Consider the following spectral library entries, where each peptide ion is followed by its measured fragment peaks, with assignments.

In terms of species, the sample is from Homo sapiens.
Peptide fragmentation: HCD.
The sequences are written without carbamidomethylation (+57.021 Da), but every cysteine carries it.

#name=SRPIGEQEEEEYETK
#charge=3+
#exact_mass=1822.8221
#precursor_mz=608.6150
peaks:
  1056.441	31 y8
  927.397	38 y7
  909.386	16 y7-18
  897.443	25 b8
  843.451	20
  798.351	50 y6
  780.342	17 y6-18
  771.314	17
  768.397	46 b7
  669.308	32 y5
  640.342	100 b6
  612.349	22 a6
  598.818	37
  540.267	36 y4
  511.300	51 b5
  454.278	54 b4
  426.283	23 a4
  377.204	18 y3
  359.194	24 y3-18
  259.092	22 int(EE)
  258.108	19 int(EQ)
  248.161	58 y2
  244.141	41 b2
  243.135	22
  241.082	41 int(EE-18)
  227.114	48 b2-17
  215.139	39
  213.088	17
  187.072	28 int(GE)
  185.165	17
  185.128	16
  183.149	21
  181.139	17
  147.113	25 y1
  137.117	25
  136.076	41 immonium Y
  129.103	17 y1-18
  120.081	19
  102.056	87 immonium E
  101.072	47 immonium Q
Confidence: confident, 99%

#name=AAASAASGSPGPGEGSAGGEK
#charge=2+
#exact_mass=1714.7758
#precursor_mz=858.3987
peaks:
  1344.591	8 y16
  1273.564	28 y15
  1186.539	33 y14
  1129.514	7 y13
  1042.484	100 y12
  888.400	10 y10
  768.307	5
  656.296	10 b9-18
  622.652	5
  605.294	10 y7
  545.120	4
  512.251	11 b7-18
  390.200	5 y4
  372.189	9 b5
  354.178	21 b5-18
  349.104	5
  332.897	4
  323.732	4
  313.592	5
  301.155	7 b4
  283.142	11 b4-18
  258.109	4
  236.875	4
  212.104	6 int(GPG)
  150.565	3
  143.082	5 b2
  141.156	3
  139.822	3
  132.754	4
  118.642	3
Confidence: confident, 99%

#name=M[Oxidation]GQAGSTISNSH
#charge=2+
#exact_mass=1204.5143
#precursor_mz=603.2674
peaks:
  1059.481	7
  984.449	11 y10-17
  873.407	78 y9
  856.396	9 y9-17
  802.375	100 y8
  785.354	9 y8-17
  745.354	24 y7
  658.326	21 y6
  595.258	11
  571.767	6
  562.758	10
  557.272	11 y5
  461.188	9 b5
  444.187	67 y4
  427.161	7 y4-17
  404.161	23 b4
  387.134	6 b4-17
  357.153	9 y3
  340.163	7 b4-64
  333.124	80 b3
  320.919	5
  316.097	23 b3-17
  305.991	6
  269.125	25 b3-64
  252.096	5
  243.110	9 y2
  225.099	6 y2-18
  224.067	6
  216.183	6
  205.065	31 b2
  177.070	5 a2
  156.077	39 y1
  139.573	4
  133.210	3
  120.239	3
  110.072	6 immonium H
Confidence: confident, 99%

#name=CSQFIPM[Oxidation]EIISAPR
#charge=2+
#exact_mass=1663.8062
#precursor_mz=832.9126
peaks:
  1289.694	8 y11
  1225.673	4
  1142.622	10 y10
  1078.628	6 y10-64
  1029.540	100 y9
  965.541	60 y9-64
  874.448	8
  761.358	6
  719.357	5
  708.356	16
  700.356	4
  699.351	4
  656.407	4 y6
  636.284	9 b5
  620.302	4
  614.326	6
  608.286	10 a5
  591.263	4
  543.325	6 y5
  523.197	41 b4
  515.273	9 y9(2+)
  506.166	5 b4-17
  495.201	14 a4
  444.222	24
  430.242	8 y4
  376.129	33 b3
  363.166	6 int(SQF)
  358.118	12 b3-18
  323.173	5
  300.158	4
  276.135	4 int(QF)
  272.172	6 y2
  248.070	5 b2
  216.098	4 int(SQ)
  175.119	6 y1
  171.113	5
  147.113	4
  133.043	5 a1
  120.081	7 immonium F
  101.071	13 immonium Q
Confidence: confident, 99%

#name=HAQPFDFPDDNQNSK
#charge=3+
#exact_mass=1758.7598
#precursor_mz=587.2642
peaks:
  1004.502	21
  986.491	5
  917.398	66 y8
  846.439	13
  843.378	24 b7
  830.463	5
  826.365	6
  822.332	5
  821.355	22
  820.340	41 y7
  815.389	6 a7
  715.329	6
  705.320	22 y6
  696.312	76 b6
  590.292	16 y5
  581.288	12 b5
  578.803	6
  570.218	5 int(PDDNQ)
  532.739	5 y9(2+)
  493.753	6
  459.204	67 y8(2+)
  450.199	5 y8-18(2+)
  360.158	20 int(PFD)
  348.190	5 y3
  337.163	42 b3
  328.115	5 int(PDD)
  319.152	34 b3-18
  284.010	13
  277.148	7
  231.099	22
  229.118	6
  209.104	18 b2
  201.124	16
  175.120	6
  143.119	17
  136.077	5
  133.061	5
  129.103	12 y1-18
  120.082	100 immonium F
  110.072	8 immonium H
Confidence: confident, 99%